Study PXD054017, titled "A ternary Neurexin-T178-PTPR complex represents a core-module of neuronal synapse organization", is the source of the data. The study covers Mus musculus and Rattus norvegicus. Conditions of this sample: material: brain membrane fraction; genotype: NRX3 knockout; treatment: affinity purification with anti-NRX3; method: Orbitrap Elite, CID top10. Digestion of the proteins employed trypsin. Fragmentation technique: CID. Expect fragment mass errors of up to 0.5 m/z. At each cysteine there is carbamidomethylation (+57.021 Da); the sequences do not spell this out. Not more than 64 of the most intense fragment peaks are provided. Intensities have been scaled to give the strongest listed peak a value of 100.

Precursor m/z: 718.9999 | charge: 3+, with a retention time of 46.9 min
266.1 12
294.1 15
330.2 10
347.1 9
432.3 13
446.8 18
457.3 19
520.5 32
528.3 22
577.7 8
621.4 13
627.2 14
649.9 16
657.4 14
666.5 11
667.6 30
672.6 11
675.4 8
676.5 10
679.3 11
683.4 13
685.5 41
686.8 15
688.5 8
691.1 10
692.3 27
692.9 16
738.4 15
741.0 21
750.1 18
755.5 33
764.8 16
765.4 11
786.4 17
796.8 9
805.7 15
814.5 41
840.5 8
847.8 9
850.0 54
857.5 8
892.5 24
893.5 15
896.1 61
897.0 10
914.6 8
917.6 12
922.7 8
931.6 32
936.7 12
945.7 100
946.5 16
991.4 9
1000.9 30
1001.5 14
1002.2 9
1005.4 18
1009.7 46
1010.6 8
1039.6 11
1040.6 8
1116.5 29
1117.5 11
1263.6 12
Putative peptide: HQVYEEAGSDFHQVAYFK
Match confidence: near certain
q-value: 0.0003
Observed mass: 2153.978 Da
Annotated peaks: b2+ 266.1; y2+ 294.1; y7++ 446.8; y3+ 457.3; y8++ 520.5; y4+ or b4+ 528.3; y9++ 577.7; y10++ 621.4; y11++ 649.9; b5+ 657.4; y12-H2O++ 676.5; y12++ 685.5; y6-NH3+ 738.4; y13-H2O++ 741.0; y13++ 750.1; y6+ 755.5; b13++ 764.8; b6+ 786.4; y14++ or b14++ 814.5; b7-NH3+ 840.5; b15++ 850.0; b7+ 857.5; y7+ 892.5; y7+ iso1 893.5; y15++ 896.1; b8+ 914.6; b16++ 931.6; y16++ 945.7; b9+ 1001.5; y17++ 1009.7; y8+ 1039.6; y8+ iso1 1040.6; b10+ 1116.5; b10+ iso1 1117.5; b11+ 1263.6